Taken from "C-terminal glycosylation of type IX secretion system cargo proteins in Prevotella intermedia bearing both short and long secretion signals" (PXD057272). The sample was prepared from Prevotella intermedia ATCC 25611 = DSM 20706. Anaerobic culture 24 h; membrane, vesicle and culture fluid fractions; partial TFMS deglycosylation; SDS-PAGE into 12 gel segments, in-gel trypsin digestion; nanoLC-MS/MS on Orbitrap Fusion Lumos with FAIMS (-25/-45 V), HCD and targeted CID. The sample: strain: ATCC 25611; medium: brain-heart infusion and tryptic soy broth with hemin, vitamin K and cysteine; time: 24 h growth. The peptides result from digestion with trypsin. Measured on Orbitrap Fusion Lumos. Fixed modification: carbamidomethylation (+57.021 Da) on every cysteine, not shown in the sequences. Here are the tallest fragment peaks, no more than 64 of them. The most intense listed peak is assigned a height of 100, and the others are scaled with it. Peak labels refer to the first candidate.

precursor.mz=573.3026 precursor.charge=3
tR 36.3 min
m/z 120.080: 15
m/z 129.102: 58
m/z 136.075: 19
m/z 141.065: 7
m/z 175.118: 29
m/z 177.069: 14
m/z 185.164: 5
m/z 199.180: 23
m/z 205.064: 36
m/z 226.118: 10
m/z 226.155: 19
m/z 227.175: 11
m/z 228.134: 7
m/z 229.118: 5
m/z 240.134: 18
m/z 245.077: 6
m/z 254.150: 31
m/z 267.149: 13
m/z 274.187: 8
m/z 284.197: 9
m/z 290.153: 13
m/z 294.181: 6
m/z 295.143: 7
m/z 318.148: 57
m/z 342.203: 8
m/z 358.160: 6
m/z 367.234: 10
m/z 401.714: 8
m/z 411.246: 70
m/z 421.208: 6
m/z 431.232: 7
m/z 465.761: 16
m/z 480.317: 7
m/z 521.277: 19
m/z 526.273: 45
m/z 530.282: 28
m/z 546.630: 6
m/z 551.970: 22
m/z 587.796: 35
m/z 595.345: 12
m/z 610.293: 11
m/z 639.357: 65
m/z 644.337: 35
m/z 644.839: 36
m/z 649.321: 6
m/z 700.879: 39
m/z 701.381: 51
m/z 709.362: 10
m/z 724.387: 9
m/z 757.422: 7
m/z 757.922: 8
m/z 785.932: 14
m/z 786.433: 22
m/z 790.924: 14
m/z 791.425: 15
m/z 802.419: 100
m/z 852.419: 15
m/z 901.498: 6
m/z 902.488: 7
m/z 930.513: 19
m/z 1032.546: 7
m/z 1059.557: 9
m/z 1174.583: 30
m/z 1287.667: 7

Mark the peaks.
136.075: immonium Y, 141.065: b2-CH4SO, 175.118: y1, 177.069: a2, 199.180: internal-LL-CO, 205.064: b2, 227.175: internal-LL, 229.118: internal-ID, 245.077: internal-DE, 254.150: b3-CH4SO, 274.187: y2, 284.197: internal-GLL, 290.153: a3, 318.148: b3, 342.203: internal-LID, 358.160: internal-IDE, 367.234: b4-CH4SO, 401.714: y6^2, 411.246: y3, 421.208: internal-EKY, 431.232: b4, 465.761: y7^2, 480.317: b5-CH4SO, 521.277: y8-H2O^2, 526.273: y4, 530.282: y8^2, 551.970: precursor-CH4SO^3, 587.796: y9^2, 595.345: b6-CH4SO, 639.357: y5, 644.337: y10^2, 644.839: y10^2 isotope, 700.879: y11^2, 701.381: y11^2 isotope, 724.387: b7-CH4SO, 757.422: y12^2, 757.922: y12^2 isotope, 785.932: y13^2, 786.433: y13^2 isotope, 802.419: y6, 930.513: y7, 1059.557: y8, 1174.583: y9, 1287.667: y10

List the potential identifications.
M[+15.9949]GLLIDEKYLDHVR
Chance of being right: 99%

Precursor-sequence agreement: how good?
The calculated value is m/z 573.3029, and the resulting error is -0.5 ppm.

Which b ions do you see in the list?
b2, b3 and b4.

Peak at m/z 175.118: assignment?
m/z 175.118 is assigned as y1, that is, the last residue (R), charge 1+.